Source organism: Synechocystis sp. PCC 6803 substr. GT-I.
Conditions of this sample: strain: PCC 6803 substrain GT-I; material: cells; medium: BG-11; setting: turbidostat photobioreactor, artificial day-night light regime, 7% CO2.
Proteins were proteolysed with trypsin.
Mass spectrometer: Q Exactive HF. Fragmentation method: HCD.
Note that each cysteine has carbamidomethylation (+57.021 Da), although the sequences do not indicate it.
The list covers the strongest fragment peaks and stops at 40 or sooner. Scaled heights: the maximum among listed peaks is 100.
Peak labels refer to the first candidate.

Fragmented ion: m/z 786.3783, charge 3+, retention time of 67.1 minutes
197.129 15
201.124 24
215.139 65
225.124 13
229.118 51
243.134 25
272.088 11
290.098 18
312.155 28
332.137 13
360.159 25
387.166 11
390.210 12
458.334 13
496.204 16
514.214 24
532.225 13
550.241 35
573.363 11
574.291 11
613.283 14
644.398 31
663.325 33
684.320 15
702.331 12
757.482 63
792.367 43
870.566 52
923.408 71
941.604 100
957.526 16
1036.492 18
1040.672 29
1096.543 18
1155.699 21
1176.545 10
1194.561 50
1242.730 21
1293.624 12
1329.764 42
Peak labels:
201.124,a2
229.118,b2
360.159,b3
390.210,y3
532.225,y4-H2O
550.241,y4
574.291,b5
663.325,y5
792.367,y6
923.408,y7
1036.492,y8
1176.545,y10-H2O
1194.561,y10
1293.624,y11
Best hit: VEMITPETYVGTLMELCQSR, probability 99%
Mods: only the fixed ones | Formula: C100H165N25O34S3 | Matched intensity: 37% | Bond coverage: 11 of 19 | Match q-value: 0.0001 | Protein match: Elongation factor 4 (lepA, P74751) | Organism: Synechocystis sp. | Residues whose order the peaks leave open: V1-E2, I4-T5, P6-Y9, G11-T12, Q18-R20